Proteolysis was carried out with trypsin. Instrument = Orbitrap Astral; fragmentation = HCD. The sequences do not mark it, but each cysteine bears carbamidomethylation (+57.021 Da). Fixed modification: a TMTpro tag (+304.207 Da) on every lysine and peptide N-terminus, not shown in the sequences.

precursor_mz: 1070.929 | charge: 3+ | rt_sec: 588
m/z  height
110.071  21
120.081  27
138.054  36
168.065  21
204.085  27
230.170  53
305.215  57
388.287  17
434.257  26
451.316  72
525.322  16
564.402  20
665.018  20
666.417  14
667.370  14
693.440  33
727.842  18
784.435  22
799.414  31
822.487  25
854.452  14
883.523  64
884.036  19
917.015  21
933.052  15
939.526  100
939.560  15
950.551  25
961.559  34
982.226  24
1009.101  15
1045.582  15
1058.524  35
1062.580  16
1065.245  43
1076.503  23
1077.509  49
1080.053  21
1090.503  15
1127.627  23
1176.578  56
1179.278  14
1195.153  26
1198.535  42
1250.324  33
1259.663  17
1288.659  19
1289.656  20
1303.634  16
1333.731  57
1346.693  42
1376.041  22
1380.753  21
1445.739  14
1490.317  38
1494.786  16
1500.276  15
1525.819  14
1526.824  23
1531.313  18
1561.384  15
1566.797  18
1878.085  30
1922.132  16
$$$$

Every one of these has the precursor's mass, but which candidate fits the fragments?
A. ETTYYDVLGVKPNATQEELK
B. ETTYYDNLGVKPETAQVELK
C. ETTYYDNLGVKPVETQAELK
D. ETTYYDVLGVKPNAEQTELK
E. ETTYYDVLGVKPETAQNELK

Option A: ETTYYDVLGVKPNATQEELK. Ion types: b and y; matched: 23 for A, 8 for B, 8 for C, 20 for D and 20 for E.

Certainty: high, 99%
Matched peaks: 939.526: b11++, 451.316: y1, 883.523: y10++, 305.215: intact tag, 1333.731: y9, 1176.578: b7, 1077.509: b6, 1065.245: p-NH3+++, 1346.693: b9, 961.559: y12++, 693.440: y3, 799.414: b4, 1878.085: b11, 434.257: b1, 1195.153: b16++, 950.551: y5, 822.487: y4, 1380.753: b19++, 1289.656: b8, 564.402: y2, 1259.663: b17++, 1922.132: y12, 933.052: y11++, 1009.101: y13-H2O++, 1445.739: b10, 667.370: y9++